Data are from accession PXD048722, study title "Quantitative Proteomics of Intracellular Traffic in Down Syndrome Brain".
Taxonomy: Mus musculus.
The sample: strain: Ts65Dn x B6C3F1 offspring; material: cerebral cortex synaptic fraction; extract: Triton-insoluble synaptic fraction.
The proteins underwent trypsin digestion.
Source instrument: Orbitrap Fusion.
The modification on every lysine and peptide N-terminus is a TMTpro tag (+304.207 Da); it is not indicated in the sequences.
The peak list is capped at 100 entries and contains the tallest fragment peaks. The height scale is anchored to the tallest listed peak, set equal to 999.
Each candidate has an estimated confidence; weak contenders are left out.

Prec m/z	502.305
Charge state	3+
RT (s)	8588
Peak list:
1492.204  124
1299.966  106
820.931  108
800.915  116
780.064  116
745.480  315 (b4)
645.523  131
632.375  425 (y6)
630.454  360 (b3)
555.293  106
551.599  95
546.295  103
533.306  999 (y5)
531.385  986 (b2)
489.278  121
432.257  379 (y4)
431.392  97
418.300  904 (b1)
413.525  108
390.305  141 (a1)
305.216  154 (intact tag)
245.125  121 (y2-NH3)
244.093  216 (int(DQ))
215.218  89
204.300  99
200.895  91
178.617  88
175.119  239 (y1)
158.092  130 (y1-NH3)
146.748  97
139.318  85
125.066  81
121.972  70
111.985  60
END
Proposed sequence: ILVDQVTGISR
Conf.: confident, 99%
Mods: only the fixed ones; Monoisotopic mass: 1503.8945 Da; Explained intensity: 72%; Bonds covered: 8 of 10; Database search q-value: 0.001; Protein match: ELAV-like protein 2 (Elavl2, Q60899); Location: 156-166; Organism: Mus musculus; Order not fixed by the main ion series: G8-S10